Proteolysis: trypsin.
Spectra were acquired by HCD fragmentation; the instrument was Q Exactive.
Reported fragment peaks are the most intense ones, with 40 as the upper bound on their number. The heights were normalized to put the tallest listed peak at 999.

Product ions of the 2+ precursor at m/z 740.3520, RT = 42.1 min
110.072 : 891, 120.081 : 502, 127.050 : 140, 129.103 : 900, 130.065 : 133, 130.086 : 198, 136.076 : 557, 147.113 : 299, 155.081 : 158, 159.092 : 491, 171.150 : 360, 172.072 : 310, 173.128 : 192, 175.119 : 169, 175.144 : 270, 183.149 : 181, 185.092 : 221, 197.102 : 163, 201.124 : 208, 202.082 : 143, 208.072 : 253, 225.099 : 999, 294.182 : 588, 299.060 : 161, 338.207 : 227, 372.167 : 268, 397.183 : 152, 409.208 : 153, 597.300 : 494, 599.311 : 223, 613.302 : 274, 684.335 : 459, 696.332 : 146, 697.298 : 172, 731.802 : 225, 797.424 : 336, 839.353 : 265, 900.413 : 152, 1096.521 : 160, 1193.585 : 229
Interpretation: GNDPGNQLAGFDFK, probability 99%
Chemical formula: C65H94N18O22
Calculated monoisotopic mass: 1478.6790 Da
Bond coverage: 8 of 13
Measured neutral mass: 1478.689 Da
Order not fixed by the main ion series: G1-N2, P4-Q7, G10-F11
Interpreted peaks: 120.081: imm. F, 129.103: y1-18, 130.086: y1-17, 147.113: y1, 172.072: b2, 294.182: y2, 397.183: internal PGNQ, 409.208: y3, 597.300: y11(2+), 613.302: y5, 684.335: y6, 797.424: y7, 1193.585: y11